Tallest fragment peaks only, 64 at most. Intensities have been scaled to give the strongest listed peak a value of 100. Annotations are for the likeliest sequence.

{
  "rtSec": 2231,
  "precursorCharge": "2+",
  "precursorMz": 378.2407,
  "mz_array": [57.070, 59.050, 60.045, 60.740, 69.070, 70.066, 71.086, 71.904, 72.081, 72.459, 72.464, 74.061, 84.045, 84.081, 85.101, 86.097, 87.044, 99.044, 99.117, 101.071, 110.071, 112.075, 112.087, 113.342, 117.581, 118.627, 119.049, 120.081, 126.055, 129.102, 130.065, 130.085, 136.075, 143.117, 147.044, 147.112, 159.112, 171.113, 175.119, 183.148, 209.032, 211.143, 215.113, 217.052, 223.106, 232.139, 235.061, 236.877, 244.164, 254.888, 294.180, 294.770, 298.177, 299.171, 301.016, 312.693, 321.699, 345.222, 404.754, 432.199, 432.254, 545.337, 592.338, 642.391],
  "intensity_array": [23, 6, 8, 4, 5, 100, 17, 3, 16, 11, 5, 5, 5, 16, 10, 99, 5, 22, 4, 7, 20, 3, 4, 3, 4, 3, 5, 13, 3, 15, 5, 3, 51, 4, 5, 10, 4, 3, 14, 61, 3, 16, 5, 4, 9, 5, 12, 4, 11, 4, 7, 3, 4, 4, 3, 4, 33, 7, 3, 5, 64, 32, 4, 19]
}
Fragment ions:
175.119	y(1) +R
232.139	y(2) +G
345.222	y(3) +L
432.254	y(4) +S
545.337	y(5) +L
642.391	y(6) +P
321.699	y(6)(2+)
211.143	b(2) +IP
215.113	y(2)-17
312.693	y(6)-18(2+)
183.148	a(2)
143.117	internal-LG-28
171.113	internal-LG
298.177	internal-PLS
60.045	immonium S
70.066	immonium P
86.097	immonium L/I
112.087	immonium R-17
Proposed sequence: IPLSLGR
Chance of being right: 99%
Formula: C34H62N10O9 | Error: -4.3 ppm

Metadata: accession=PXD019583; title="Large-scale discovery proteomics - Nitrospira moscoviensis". The sample material stems from Nitrospira moscoviensis. enzyme=trypsin. The measurements were made on Q Exactive.